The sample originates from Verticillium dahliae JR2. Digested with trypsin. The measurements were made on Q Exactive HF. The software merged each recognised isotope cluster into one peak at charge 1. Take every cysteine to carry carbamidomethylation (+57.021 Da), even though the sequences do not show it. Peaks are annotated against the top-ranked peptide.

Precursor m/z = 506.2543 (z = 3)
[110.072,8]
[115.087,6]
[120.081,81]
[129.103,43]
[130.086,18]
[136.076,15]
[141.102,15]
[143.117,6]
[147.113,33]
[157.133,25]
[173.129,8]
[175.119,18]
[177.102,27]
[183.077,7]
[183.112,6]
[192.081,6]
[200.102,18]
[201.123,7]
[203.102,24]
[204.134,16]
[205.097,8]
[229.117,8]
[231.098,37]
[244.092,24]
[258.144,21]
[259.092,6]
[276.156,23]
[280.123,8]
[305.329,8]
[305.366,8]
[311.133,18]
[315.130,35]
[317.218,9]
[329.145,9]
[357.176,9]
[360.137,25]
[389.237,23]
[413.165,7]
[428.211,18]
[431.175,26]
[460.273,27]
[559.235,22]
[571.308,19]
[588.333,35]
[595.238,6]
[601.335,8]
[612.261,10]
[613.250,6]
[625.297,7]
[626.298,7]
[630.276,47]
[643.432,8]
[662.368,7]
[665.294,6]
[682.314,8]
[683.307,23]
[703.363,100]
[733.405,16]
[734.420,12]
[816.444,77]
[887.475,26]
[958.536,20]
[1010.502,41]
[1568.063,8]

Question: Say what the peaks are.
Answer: y1+ (147.113), y2+ (276.156), y3+ (389.237), y4+ (460.273), y5+ (588.333), y6+ (703.363), y7+ (816.444), y8+ (887.475), y9+ (958.536), b2+ (231.098), b3+ (360.137), b4+ (431.175), b5+ (559.235), b6+ (630.276), y1-H2O+ (129.103), y1-NH3+ (130.086), y2-H2O+ (258.144), y5-NH3+ (571.308), b4-H2O+ (413.165), b6-H2O+ (612.261), b6-NH3+ (613.250), b7-H2O+ (683.307), a2+ (203.102), int AQ (200.102), int LD-CO (201.123), int LD (229.117), int DQ (244.092), int EE (259.092), int EAQ-H2O (311.133), int DQA (315.130), int EAQ (329.145), int LDQ (357.176), int ALDQ (428.211)

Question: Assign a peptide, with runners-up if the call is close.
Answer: TEEAQAALDQALEK, 0.99

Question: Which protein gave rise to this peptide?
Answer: Coatomer subunit epsilon (BJF96_g1507, A0A2J8FL03), residues 219 to 232.

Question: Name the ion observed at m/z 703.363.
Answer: Ion y6+ is the peak at m/z 703.363: the last 6 residues (DQALEK), charge 1+.

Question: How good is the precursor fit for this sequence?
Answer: Referenced to the computed m/z of 506.2545, the error is -0.4 ppm.